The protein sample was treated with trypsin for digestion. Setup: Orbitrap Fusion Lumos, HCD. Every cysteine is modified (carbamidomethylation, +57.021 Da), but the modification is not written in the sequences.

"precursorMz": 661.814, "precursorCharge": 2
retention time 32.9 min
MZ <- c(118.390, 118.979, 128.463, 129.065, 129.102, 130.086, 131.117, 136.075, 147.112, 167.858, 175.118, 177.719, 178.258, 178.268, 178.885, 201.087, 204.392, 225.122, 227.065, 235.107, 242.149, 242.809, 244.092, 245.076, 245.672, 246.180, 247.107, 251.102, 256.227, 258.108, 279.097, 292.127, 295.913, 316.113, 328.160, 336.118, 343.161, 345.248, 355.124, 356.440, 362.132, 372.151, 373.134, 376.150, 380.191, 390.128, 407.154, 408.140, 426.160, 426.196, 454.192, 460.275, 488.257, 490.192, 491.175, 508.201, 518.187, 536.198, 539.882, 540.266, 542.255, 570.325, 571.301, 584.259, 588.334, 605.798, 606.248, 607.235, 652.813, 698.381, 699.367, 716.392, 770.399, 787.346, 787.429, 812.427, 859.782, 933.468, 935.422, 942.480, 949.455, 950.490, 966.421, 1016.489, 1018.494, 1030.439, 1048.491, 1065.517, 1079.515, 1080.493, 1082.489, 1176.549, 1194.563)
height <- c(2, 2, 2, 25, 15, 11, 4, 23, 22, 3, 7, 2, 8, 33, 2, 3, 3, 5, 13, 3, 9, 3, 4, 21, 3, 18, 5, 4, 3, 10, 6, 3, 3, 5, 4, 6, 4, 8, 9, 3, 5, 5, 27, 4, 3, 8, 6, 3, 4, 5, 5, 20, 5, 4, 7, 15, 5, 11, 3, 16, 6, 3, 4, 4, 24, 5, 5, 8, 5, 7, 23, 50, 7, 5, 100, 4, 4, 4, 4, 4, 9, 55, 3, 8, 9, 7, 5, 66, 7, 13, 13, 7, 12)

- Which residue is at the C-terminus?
  Lysine, K.

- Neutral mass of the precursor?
  Multiplying (m/z − 1.00728) by 2 gives a neutral mass of 1321.613 Da.

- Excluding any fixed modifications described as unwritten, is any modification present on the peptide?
  Negative.

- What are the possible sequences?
  GAEDYAQQDVVK
Confidence in the match: 0.99
Other possibilities: none found

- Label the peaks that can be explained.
  y1 +K at 147.11; y2 +V at 246.18; y3 +V at 345.25; y4 +D at 460.28; y5 +Q at 588.33; y6 +Q at 716.39; y7 +A at 787.43; y8 +Y at 950.49; y9 +D at 1065.52; y10 +E at 1194.56; b2 +GA at 129.07; b3 +E at 258.11; b4 +D at 373.13; b5 +Y at 536.20; b6 +A at 607.24; y1-18 at 129.10; y1-17 at 130.09; y5-18 at 570.33; y5-17 at 571.30; y6-18 at 698.38; y6-17 at 699.37; y7-17 at 770.40; y8-17 at 933.47; y9-17 at 1048.49; y10-18 at 1176.55; b4-18 at 355.12; b5-18 at 518.19; a5 at 508.20; p-18^2 at 652.81; int. AE at 201.09; int. ED-18 at 227.07; int. YA at 235.11; int. QD at 244.09; int. ED at 245.08; int. DY-28 at 251.10; int. DY at 279.10; int. AED at 316.11; int. AQQ at 328.16; int. QDV at 343.16; int. QQD at 372.15; int. EDY-18 at 390.13; int. EDY at 408.14; immonium Y at 136.08

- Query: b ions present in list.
  b2, b3, b4, b5 and b6.